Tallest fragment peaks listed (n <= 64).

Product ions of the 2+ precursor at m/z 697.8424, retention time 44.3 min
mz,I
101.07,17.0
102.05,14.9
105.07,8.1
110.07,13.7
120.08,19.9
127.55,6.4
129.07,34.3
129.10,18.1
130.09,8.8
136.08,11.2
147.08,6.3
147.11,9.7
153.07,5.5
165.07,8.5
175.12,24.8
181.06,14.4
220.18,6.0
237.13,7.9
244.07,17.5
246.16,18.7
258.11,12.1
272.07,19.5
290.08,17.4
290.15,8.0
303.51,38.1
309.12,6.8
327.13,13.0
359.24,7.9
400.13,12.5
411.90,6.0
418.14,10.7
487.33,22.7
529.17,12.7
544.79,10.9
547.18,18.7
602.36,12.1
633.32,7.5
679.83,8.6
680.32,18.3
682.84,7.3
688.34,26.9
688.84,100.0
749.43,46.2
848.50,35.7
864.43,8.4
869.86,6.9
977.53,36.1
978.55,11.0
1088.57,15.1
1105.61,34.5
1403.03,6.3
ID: [Acetyl]-SC[Carbamidomethyl]QEVFDKLAR
Posterior probability: 85%
Precursor error: +3.0 ppm
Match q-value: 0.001
Order not fixed by the main ion series: none
Fragment matches:
101.07: Q immonium
102.05: a_1
120.08: F immonium
175.12: y_1
246.16: y_2
258.11: int QE
272.07: b_2-H2O
290.08: b_2
359.24: y_3
400.13: b_3-H2O
418.14: b_3
487.33: y_4
529.17: b_4-H2O
544.79: y_9-NH3++
547.18: b_4
602.36: y_5
633.32: y_10++
688.84: p-H2O++
749.43: y_6
848.50: y_7
977.53: y_8
1088.57: y_9-NH3
1105.61: y_9

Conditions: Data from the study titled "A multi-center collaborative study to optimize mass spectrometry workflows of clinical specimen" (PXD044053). The sample was prepared from Homo sapiens. The digest was prepared with trypsin. Fragmentation was carried out by HCD.